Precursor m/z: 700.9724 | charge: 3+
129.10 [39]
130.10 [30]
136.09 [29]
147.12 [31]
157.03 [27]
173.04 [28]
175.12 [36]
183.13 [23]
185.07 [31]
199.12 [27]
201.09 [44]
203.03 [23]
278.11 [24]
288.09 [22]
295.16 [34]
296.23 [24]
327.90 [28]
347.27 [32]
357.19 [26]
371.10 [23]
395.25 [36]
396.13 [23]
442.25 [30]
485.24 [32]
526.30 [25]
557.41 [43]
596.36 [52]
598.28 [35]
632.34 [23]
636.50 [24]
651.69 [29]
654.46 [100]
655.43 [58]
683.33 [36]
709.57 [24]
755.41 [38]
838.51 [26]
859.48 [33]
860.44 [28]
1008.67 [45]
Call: unidentified
Precursor neutral mass: 2099.895 Da

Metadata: Sampled organism(s): Mus musculus. Run on Orbitrap Fusion Lumos. Fragment tolerance: 0.5 m/z.